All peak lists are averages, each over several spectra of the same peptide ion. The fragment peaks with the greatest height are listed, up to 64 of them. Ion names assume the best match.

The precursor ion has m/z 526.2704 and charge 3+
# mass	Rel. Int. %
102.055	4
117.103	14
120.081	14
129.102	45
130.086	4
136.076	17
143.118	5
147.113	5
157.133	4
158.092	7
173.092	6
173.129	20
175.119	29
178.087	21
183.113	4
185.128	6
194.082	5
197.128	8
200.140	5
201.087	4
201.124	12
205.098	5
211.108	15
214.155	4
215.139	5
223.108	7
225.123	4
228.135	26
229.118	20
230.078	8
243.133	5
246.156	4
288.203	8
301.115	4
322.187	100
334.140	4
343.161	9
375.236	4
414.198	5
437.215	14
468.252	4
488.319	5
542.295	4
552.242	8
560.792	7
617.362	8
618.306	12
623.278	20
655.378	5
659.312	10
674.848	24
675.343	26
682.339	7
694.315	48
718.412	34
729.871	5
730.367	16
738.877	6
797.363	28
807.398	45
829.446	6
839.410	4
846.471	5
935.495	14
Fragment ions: y1 at 175.119 | y2 at 322.187 | y3 at 437.215 | y4 at 552.242 | y5 at 623.278 | y6 at 694.315 | y7 at 807.398 | y8 at 935.495 | y8(2+) at 468.252 | y10(2+) at 560.792 | y11(2+) at 618.306 | y12(2+) at 674.848 | b2 at 229.118 | y1-NH3 at 158.092 | y13-H2O(2+) at 730.367 | b2-H2O at 211.108 | a2 at 201.124 | internal LA-CO at 157.133 | internal LA at 185.128 | internal AK at 200.140 | internal EI-CO at 215.139 | internal EI-H2O at 225.123 | internal DN at 230.078 | internal EI at 243.133 | internal DNA at 301.115 | internal IDN at 343.161 | internal IDNA at 414.198 | imm E at 102.055 | imm F at 120.081 | y12(2+)+i at 675.343
Leading candidate: VEIDNAKLAADDFR (0.99)
PTMs: none; Calculated mass: 1575.7893 Da; Matched intensity: 59%; Source protein: Keratin, type I cuticular Ha5 (KRT35, Q92764); Residues: 170-183; Taxon: Homo sapiens; Order not shown by the fragments: V1-E2, N5-A6

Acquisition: Derived from Homo sapiens. Ions fragmented via HCD.